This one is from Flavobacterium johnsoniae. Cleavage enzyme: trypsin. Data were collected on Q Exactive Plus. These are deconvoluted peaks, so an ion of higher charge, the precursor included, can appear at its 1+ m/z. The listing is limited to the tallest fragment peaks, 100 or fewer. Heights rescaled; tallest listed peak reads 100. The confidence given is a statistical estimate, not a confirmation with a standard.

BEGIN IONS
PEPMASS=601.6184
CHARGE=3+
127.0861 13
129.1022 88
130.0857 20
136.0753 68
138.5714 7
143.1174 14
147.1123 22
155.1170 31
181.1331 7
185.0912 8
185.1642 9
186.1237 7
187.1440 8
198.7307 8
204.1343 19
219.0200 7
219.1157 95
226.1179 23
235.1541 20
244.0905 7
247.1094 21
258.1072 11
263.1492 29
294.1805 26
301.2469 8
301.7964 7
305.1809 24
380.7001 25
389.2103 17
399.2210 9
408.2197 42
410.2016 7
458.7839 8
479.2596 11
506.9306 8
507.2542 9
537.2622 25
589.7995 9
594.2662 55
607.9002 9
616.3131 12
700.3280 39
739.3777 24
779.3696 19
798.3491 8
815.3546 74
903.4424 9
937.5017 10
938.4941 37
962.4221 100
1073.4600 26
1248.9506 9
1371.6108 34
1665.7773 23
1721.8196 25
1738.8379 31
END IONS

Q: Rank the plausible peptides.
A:
#1 M[+15.9949]VGKPSPQFDYENFK, high, 99%

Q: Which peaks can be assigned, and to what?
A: 129.1022 [y1-H2O]; 130.0857 [y1-NH3]; 136.0753 [imm Y]; 147.1123 [y1]; 185.0912 [int PS]; 186.1237 [int GK]; 219.1157 [a2]; 226.1179 [int PQ]; 244.0905 [int EN]; 247.1094 [b2]; 294.1805 [y2]; 408.2197 [y3]; 410.2016 [int PSPQ]; 537.2622 [y4]; 594.2662 [y9++]; 616.3131 [b6]; 700.3280 [y5]; 815.3546 [y6]; 962.4221 [y7]; 1073.4600 [y8-NH3]; 1371.6108 [y11]

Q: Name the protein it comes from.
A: Thiol-disulfide isomerase or thioredoxin (SAMN05444388_101701, A0A1M5H5D7), residues 189 to 203.

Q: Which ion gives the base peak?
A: m/z 962.4221 is due to y7, that is, the last 7 residues (FDYENFK), charge 1+.

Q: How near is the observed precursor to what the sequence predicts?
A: -0.6 ppm, based on a calculated m/z of 601.6188.